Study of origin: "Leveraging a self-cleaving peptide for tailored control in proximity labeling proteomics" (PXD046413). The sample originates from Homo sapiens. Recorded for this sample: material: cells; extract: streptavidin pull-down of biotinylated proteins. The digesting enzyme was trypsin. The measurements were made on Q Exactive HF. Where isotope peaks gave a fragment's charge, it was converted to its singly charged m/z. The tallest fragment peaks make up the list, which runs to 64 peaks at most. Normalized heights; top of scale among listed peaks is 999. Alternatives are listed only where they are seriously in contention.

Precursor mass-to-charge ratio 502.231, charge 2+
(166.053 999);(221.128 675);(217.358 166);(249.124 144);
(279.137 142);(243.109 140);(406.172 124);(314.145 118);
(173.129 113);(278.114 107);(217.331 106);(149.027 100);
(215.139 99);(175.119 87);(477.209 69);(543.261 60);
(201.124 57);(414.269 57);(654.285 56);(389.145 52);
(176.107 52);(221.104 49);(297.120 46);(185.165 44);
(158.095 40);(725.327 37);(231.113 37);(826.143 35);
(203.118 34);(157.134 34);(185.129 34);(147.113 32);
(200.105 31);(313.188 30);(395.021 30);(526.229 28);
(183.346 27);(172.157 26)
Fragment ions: y1 +M[Oxidation] (166.05) | y2 +I (279.14) | b2 +TF (249.12) | b4 +YN (526.23) | b5 +Q (654.29) | b6 +A (725.33) | y2-CH4SO (215.14) | b2-H2O (231.11) | a2 (221.13) | int(AI-CO) (157.13) | int(AI) (185.13) | int(QA) (200.11) | int(NQ) (243.11) | int(YN) (278.11) | int(QAI) (313.19) | int(NQA) (314.15) | int(YNQ) (406.17) | int(YNQA) (477.21)
Top hit: TFYNQAIM[Oxidation] - secure
Calculated mass: 1002.4481 Da
Matched intensity: 71%
Cleavages seen: 5 of 7
From protein: Methylcrotonoyl-CoA carboxylase beta chain, mitochondrial (MCCC2, Q9HCC0)
Taxon: Homo sapiens
Neutral mass: 1002.447 Da
Peptide ends: one end was not made by the enzyme